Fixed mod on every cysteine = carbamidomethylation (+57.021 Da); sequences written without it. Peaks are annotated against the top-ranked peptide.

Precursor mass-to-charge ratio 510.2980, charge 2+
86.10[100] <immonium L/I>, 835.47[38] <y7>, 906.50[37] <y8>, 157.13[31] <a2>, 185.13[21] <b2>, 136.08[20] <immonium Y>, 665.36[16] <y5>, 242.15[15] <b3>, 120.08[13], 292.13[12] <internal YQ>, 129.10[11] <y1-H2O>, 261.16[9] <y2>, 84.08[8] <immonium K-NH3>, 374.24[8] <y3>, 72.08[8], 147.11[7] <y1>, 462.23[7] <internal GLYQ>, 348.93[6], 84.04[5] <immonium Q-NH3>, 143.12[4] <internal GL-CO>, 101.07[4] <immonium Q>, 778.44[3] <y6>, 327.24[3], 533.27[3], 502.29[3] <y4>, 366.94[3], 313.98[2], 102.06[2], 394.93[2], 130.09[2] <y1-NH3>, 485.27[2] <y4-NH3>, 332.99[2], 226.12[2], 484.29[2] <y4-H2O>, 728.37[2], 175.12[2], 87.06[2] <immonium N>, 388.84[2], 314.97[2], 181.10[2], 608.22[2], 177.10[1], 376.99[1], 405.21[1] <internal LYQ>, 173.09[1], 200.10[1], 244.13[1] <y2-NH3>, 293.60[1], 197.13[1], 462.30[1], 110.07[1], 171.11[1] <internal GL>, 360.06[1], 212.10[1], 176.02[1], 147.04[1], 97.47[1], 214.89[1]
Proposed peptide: IAGLYQINK
Confidence: very strong
Modifications: none; Theoretical neutral mass: 1018.5811 Da; Cleavages seen: 8 of 8; Protein match: DNA/RNA-binding protein Alba-like domain-containing protein (GSPATT00033275001, A0BY05); Residues: 79-87; Protein's organism: Paramecium tetraurelia; Observed mass: 1018.581 Da

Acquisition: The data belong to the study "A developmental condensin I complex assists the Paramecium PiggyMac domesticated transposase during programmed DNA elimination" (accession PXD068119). Organism(s): Paramecium tetraurelia. The study asks how the Paramecium PiggyMac (Pgm) domesticated transposase and its PgmL partners are targeted during programmed DNA elimination. Proximity labelling proteomes of Pgm and PgmL4a revealed condensin I subunits, and immunoprecipitations of a developmental condensin tested its physical links to the cleavage machinery. Protease for the digest: trypsin. Spectrometer: timsTOF Pro 2.